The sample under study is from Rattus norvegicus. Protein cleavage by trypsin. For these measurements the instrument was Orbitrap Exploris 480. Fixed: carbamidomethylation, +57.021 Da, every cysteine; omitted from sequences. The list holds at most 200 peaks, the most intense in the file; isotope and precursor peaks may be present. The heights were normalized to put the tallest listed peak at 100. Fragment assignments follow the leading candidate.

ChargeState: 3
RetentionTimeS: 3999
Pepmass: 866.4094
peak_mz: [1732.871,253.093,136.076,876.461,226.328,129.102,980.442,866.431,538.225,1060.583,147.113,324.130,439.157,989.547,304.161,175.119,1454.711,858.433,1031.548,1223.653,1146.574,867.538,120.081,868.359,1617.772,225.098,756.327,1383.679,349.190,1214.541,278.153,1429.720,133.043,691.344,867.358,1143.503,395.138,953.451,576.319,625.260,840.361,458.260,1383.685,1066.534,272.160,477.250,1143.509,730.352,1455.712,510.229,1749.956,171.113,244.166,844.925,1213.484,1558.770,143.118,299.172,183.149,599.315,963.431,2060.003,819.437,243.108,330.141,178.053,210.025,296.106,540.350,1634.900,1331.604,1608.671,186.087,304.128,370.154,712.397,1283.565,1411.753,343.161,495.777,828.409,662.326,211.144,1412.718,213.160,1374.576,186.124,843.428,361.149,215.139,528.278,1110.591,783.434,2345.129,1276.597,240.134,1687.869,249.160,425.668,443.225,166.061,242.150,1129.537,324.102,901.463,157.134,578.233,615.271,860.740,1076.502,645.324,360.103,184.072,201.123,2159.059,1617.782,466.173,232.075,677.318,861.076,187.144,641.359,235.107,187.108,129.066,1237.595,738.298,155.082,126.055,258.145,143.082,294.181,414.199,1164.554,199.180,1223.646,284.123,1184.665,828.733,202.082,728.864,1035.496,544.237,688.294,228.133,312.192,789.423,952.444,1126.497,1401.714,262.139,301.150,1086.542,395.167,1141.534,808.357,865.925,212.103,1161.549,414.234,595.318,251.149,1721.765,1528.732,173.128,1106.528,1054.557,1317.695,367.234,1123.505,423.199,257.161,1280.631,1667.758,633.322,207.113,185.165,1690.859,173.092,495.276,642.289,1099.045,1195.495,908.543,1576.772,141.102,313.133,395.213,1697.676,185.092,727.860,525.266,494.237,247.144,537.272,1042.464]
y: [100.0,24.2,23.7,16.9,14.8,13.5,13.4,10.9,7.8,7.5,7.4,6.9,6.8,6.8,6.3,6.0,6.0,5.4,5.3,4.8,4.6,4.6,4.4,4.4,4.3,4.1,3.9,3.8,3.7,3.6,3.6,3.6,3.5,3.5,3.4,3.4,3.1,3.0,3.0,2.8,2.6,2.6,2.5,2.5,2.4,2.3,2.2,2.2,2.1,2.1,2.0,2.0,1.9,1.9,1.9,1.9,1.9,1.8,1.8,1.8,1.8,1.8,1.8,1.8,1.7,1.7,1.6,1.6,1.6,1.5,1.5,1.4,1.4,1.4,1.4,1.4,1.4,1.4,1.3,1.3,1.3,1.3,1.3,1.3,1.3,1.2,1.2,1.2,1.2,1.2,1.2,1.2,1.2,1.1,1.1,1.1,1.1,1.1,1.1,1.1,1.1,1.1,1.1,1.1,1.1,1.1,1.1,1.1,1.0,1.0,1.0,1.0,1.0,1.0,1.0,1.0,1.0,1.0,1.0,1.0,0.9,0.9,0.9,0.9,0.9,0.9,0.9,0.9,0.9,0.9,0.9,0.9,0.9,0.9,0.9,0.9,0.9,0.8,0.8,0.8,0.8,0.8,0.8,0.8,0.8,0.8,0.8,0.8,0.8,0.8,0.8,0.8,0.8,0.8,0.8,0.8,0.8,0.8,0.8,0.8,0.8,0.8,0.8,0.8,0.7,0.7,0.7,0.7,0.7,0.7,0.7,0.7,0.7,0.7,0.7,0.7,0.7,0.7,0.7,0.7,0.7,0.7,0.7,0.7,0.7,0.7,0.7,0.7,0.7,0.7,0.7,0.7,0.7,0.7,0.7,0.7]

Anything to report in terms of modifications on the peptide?
No, nothing to report.

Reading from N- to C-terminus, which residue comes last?
The residue is lysine (K).

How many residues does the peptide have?
Residues: 23.

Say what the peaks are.
- y1, 147.113
- y2, 278.153
- y3, 349.190
- y4, 477.250
- y5, 576.319
- y6, 691.344
- y7, 819.437
- y8, 876.461
- y9, 989.547
- y9++, 495.276
- y10, 1060.583
- y11, 1223.653
- y12, 1383.679
- y13, 1454.711
- y13++, 727.860
- y14, 1617.772
- y18, 2060.003
- y19, 2159.059
- y21, 2345.129
- b2, 253.093
- b3, 324.130
- b4, 439.157
- b5, 538.225
- b6, 625.260
- b6++, 313.133
- b7++, 370.154
- b9, 980.442
- b10, 1143.509
- b11, 1214.541
- b12, 1374.576
- b14, 1608.671
- b15, 1721.765
- y1-H2O, 129.102
- y21-NH3++, 1164.554
- b6-H2O++, 304.128
- b7-H2O++, 361.149
- b8-NH3++, 425.668
- a2, 225.098
- a5, 510.229
- a9, 952.444
- parent-NH3+++, 860.740
- int IG-CO, 143.118
- int IG, 171.113
- int SN-H2O, 184.072
- int GK, 186.124
- int VS, 187.108
- int SN, 202.082
- int YA-CO, 207.113
- int VQ, 228.133
- int AC, 232.075
- int YA, 235.107
- int QL, 242.150
- int NQ, 243.108
- int CY-CO, 296.106
- int VQA, 299.172
- int VSN, 301.150
- int CY, 324.102
- int SNQ, 330.141
- int DVQ, 343.161
- int YAC, 395.138
- int DVQA, 414.199
- int IGKD, 414.234
- int HADV, 423.199
- int SNQL, 443.225
- int ACYA, 466.173
- imm(C(cam)), 133.043
- imm(Y), 136.076
- parent-NH3+++ isotope, 861.076
- y13 isotope, 1455.712

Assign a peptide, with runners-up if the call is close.
DHADVSNQLYACYAIGKDVQAMK
Match probability: 0.99
Could also be: none close

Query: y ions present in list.
y1, y2, y3, y4, y5, y6, y7, y8, y9, y10, y11, y12, y13, y14, y18, y19 and y21.

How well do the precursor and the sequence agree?
The calculated m/z is 866.4089, so the error is +0.5 ppm.

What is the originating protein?
V-type proton ATPase subunit B, brain isoform (Atp6v1b2, P62815), residues 414 to 436.

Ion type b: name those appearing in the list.
b2, b3, b4, b5, b6, b7, b9, b10, b11, b12, b14 and b15.